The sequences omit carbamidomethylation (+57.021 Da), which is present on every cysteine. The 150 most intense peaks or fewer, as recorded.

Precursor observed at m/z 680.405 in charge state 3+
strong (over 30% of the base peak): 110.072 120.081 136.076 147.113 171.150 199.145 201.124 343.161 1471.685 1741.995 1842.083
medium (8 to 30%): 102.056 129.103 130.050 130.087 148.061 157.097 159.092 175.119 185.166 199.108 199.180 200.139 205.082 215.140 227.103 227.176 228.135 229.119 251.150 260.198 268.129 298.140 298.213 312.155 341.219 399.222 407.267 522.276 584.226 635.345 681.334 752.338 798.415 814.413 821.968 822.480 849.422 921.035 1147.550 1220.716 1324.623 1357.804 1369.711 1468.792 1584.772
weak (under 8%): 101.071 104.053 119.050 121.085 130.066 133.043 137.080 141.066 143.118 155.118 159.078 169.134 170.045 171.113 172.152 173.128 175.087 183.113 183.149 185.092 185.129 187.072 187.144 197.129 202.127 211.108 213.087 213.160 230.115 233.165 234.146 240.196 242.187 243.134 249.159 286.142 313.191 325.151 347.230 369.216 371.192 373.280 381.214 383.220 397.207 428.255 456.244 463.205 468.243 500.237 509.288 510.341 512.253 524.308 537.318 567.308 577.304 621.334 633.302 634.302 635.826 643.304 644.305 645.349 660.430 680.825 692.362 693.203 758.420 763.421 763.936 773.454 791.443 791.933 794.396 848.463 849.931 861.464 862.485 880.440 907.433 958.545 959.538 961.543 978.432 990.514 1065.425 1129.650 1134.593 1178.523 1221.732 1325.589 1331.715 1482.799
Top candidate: VVVVGDLHGQLADLLHILK - firm
Modifications: none
Share of listed intensity explained: 28%
Protein's organism: Trypanosoma brucei
Measured neutral mass: 2038.193 Da
Residues the ladder does not order: G5-L7, H8-L15
Peak labels:
- y1, 147.113
- y2, 260.198
- y3, 373.280
- y3^2, 187.144
- y4, 510.341
- y12, 1357.804
- y15^2, 821.968
- y16, 1741.995
- y17^2, 921.035
- b2, 199.145
- b3, 298.213
- y1-18, 129.103
- y1-17, 130.087
- y2-18, 242.187
- a2, 171.150
- GDL internal, 286.142
- VVGD internal, 371.192
- imm(Q), 101.071
- imm(H), 110.072
- a2 isotope, 172.152

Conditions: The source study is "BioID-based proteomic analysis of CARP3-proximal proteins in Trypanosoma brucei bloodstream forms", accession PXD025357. The sample was prepared from Trypanosoma brucei. Recorded for this sample: material: cells; time: bloodstream form. Digested with trypsin. The instrument in this experiment was Q Exactive. These are deconvoluted peaks, so an ion of higher charge, the precursor included, can appear at its 1+ m/z.